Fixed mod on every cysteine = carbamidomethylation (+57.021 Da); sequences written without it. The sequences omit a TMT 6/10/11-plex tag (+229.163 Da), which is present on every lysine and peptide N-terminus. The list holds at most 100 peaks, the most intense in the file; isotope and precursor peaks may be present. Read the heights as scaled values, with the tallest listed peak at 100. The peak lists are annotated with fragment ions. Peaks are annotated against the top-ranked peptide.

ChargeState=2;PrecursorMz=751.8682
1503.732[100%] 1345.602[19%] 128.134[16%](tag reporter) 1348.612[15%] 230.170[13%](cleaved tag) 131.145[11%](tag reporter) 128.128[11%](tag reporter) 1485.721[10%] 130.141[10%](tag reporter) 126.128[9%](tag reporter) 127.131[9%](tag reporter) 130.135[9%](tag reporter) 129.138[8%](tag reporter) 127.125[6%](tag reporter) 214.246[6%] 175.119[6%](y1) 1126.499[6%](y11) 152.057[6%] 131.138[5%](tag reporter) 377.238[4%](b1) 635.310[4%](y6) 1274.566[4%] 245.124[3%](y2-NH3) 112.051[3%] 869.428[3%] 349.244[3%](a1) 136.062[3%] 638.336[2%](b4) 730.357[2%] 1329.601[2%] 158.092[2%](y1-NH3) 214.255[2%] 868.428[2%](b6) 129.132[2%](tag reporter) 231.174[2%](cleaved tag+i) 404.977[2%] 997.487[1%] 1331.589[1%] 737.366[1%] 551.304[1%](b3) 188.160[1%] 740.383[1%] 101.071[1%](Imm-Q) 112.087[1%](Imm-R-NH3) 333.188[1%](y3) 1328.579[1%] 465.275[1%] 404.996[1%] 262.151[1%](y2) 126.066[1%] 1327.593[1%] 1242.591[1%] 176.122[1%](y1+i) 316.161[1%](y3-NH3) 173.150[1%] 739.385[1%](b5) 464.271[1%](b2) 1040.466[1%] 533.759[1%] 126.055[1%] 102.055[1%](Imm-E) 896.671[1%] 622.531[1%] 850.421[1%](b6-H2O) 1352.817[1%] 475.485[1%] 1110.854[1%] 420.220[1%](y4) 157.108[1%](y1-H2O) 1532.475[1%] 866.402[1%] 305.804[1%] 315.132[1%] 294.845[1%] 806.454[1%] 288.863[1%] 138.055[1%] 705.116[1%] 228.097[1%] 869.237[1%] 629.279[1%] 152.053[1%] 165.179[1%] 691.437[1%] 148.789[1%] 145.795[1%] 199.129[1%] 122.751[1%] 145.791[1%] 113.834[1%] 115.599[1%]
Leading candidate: FSSSTEQSSASR
Estimated probability: 99%
Mods: only the fixed ones
Calculated monoisotopic mass: 1501.7212 Da
Explained intensity: 43%
Residues whose order the peaks leave open: Q7-S8

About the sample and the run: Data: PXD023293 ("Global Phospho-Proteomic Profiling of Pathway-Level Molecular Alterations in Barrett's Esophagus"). Biological source: Homo sapiens. Conditions of this sample: material: esophageal biopsy; multiplexed: Barrett's esophagus, paired adjacent normal and non-Barrett's control biopsies. Digestion protease: trypsin. Mass spectrometer used: Q Exactive HF-X. The software merged each recognised isotope cluster into one peak at charge 1.